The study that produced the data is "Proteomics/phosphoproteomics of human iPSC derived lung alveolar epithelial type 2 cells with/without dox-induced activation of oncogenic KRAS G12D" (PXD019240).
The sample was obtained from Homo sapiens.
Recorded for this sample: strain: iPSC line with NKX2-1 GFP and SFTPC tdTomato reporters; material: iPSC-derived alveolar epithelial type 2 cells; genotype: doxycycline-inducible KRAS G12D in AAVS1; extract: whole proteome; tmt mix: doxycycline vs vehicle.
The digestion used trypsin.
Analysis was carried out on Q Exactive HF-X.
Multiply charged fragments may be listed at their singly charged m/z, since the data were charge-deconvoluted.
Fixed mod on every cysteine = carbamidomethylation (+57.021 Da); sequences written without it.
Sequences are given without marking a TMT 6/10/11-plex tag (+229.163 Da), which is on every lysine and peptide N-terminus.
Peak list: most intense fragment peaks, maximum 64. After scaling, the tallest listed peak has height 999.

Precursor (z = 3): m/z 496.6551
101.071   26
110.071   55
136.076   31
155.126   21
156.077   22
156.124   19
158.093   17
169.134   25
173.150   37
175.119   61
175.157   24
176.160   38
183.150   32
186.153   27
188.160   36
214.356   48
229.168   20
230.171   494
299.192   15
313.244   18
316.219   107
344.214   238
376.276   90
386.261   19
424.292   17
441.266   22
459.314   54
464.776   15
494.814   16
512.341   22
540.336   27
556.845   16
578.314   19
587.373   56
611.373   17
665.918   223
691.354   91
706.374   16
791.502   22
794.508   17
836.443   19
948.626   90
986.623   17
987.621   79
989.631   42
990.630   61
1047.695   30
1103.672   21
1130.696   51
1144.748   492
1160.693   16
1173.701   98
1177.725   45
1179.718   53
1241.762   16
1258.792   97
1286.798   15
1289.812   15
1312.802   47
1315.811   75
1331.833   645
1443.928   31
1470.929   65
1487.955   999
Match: NPVTNKK
Confidence: 98%
PTMs: only the fixed ones; Molecular formula: C58[13C]12H121N14[15N]3O17; Precursor mass error: -0.4 ppm; Share of listed intensity explained: 50%; Bonds covered: 5 of 6; Protein: U2 small nuclear ribonucleoprotein A' (SNRPA1, P09661); Residues: 123-129; Organism: Homo sapiens; Observed mass: 1486.943 Da; Order not fixed by the main ion series: N5-K6
What each peak is: 230.171 is whole tag, 316.219 is a1, 344.214 is b1, 376.276 is y1, 424.292 is y3^2+, 441.266 is b2, 512.341 is a3, 540.336 is b3, 556.845 is b6^2+, 948.626 is y4, 1047.695 is y5, 1144.748 is y6, 1487.955 is precursor